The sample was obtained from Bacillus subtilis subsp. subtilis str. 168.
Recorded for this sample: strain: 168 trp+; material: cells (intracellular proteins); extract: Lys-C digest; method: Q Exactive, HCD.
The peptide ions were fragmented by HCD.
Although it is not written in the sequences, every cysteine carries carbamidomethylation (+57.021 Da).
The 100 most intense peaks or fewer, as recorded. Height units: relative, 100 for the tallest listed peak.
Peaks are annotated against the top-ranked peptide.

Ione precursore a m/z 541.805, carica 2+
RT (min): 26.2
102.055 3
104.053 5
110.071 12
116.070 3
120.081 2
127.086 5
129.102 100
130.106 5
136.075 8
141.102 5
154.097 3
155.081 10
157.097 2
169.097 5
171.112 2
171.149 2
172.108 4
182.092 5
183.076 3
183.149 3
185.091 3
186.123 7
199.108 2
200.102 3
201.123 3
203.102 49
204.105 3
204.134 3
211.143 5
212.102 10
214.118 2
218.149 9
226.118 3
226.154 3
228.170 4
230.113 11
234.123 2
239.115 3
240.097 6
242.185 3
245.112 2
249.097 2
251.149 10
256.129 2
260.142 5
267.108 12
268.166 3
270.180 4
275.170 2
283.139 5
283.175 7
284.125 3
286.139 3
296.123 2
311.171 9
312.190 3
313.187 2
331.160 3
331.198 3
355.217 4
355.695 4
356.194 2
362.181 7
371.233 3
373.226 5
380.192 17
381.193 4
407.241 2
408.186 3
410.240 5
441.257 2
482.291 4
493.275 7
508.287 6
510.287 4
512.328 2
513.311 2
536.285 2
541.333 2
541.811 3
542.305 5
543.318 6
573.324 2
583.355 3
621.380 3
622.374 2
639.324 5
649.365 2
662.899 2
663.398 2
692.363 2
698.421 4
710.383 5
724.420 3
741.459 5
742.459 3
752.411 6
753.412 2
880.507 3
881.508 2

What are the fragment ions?
203.102 [y2]; 380.192 [internal LHE]; 110.071 [immonium H]; 493.275 [internal LHEL]; 362.181 [internal LHE-H2O]; 508.287 [internal KLHE]; 752.411 [b6]; 260.142 [b2]; 373.226 [b3]; 639.324 [b5]; 104.053 [immonium M]; 710.383 [y6]; 381.193 [internal LHE 13C]; 355.695 [y6^2]; 482.291 [a4]; 355.217 [b3-H2O]; 510.287 [b4]; 185.091 [y2-H2O]; 204.105 [y2 13C]; 331.198 [y3]; 880.507 [b7]; 102.055 [immonium E]; 724.420 [a6]; 573.324 [y5]; 356.194 [y6^2 13C]; 753.412 [b6 13C]; 313.187 [y3-H2O]; 881.508 [b7 13C]

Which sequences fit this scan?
{"MKLHELKPS": "98%"}